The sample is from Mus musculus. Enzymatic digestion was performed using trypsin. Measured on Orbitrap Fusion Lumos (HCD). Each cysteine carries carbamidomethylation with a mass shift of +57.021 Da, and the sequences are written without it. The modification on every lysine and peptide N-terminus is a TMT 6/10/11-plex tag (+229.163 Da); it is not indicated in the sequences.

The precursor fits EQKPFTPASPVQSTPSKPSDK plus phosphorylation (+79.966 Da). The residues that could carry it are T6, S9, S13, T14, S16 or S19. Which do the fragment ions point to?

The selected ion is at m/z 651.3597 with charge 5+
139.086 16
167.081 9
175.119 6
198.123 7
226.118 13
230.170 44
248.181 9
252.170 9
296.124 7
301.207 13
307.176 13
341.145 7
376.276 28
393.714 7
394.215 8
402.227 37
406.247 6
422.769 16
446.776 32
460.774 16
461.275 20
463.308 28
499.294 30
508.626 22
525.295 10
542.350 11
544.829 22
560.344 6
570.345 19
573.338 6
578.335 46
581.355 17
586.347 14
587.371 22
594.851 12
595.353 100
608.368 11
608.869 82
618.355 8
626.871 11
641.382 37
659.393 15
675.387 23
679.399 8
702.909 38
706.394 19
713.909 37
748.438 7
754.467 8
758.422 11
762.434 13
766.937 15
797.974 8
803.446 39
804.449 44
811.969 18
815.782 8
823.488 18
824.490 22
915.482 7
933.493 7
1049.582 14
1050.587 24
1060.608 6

Modification site S9, peptide EQKPFTPAS[Phospho]PVQSTPSKPSDK. It is S9, and not T6, that fits b(6)++ at 595.353 and b(8)++ at 679.399. Localization to S9 is in line with y(9)++ at 702.909 and y(10)++ at 766.937; localization to S13 is not. Compatible with y(8)++ at 659.393, y(9)++ at 702.909 and y(10)++ at 766.937: S9. Not compatible: T14.

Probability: 90%
Competing matches: EQKPFT[Phospho]PASPVQSTPSKPSDK (prob. 10%)
Matched peaks (top candidate): 595.353 is b(6)++, 608.869 is y(7)++, 578.335 is y(3), 230.170 is intact tag, 702.909 is y(9)++, 713.909 is b(9)-H3PO4++, 376.276 is y(1), 675.387 is y(4), 544.829 is b(5)++, 811.969 is b(11)-H3PO4++, 422.769 is b(3)++, 659.393 is y(8)++, 766.937 is y(10)++, 586.347 is b(6)-H2O++, 762.434 is b(10)-H3PO4++, 542.350 is int. PSK, 758.422 is y(10)-NH3++, 679.399 is b(8)++, 406.247 is y(7)+++, 560.344 is y(6)++